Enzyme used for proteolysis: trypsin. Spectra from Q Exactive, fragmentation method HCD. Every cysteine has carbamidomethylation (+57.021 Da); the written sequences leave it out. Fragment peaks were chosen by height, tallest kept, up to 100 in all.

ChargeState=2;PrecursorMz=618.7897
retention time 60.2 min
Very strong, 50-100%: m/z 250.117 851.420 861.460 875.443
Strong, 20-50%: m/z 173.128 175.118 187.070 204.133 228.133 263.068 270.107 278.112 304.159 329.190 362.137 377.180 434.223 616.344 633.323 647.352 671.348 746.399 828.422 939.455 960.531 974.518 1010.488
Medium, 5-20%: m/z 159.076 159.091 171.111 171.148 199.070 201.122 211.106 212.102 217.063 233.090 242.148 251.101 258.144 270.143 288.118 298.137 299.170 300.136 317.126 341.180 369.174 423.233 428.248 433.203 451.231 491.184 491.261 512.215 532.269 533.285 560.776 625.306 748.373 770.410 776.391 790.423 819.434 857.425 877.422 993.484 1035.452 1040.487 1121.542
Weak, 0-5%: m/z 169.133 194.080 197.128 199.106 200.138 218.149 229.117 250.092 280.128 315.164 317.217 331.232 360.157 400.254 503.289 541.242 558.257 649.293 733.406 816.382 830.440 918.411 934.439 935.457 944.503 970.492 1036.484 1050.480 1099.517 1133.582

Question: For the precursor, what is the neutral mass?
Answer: 1235.565 Da, where the mass equals 2 times (m/z − 1.00728).

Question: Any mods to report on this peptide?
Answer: Yes, the peptide bears oxidation on M1.

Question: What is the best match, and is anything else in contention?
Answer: M(+15.99)DVELTVEER
ID confidence: firm

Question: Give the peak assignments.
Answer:
175.118 y1 +R
304.159 y2 +E
433.203 y3 +E
532.269 y4 +V
633.323 y5 +T
746.399 y6 +L
875.443 y7 +E
974.518 y8 +V
263.068 b2 +M(+15.99)D
362.137 b3 +V
491.184 b4 +E
857.425 y7-H2O
199.070 b2-CH4SO
298.137 b3-CH4SO

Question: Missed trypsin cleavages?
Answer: The peptide contains none.